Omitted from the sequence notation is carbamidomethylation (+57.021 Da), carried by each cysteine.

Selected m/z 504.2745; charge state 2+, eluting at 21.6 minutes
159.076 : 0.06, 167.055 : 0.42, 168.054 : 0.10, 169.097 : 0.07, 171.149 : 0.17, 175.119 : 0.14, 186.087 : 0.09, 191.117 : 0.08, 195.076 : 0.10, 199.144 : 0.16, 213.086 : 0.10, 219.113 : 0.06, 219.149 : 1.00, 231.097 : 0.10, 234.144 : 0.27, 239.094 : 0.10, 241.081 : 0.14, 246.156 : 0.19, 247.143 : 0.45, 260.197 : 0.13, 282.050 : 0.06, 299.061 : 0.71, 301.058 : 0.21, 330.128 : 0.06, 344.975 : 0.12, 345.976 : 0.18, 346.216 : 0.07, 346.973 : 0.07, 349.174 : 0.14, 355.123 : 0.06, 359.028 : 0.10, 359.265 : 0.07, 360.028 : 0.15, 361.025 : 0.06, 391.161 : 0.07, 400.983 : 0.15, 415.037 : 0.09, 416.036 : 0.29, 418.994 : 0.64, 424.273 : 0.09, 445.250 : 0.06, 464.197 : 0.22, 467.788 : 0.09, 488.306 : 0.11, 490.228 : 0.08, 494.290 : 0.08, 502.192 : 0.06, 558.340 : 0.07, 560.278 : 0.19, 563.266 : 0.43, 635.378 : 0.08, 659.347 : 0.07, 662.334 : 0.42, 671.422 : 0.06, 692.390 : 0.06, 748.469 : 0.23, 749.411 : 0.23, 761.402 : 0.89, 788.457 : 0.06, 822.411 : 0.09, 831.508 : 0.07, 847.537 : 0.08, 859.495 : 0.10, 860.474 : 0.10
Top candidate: FVVVVDDSK
Confidence: very high
Mods: none
Elemental formula: C46H74N10O15
Calculated monoisotopic mass: 1006.5335 Da
Bonds covered: 7 of 8
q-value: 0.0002
Residues whose order the peaks leave open: S8-K9
Ions assigned: 219.149 [a2]; 234.144 [y2]; 247.143 [b2]; 330.128 [int. VDD]; 349.174 [y3]; 464.197 [y4]; 563.266 [y5]; 662.334 [y6]; 761.402 [y7]; 860.474 [y8]

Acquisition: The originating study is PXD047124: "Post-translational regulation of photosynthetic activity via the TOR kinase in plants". Organism: Nicotiana benthamiana. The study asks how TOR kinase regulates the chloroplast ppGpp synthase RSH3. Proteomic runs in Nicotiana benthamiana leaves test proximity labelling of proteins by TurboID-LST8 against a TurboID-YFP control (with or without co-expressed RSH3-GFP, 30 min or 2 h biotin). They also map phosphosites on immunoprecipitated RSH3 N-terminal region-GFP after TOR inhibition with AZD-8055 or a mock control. Conditions of this sample: material: leaf; treatment: biotin labelling; time: 30 min; extract: streptavidin enrichment of biotinylated proteins. Enzyme: trypsin. Run on Q Exactive, fragmented with HCD.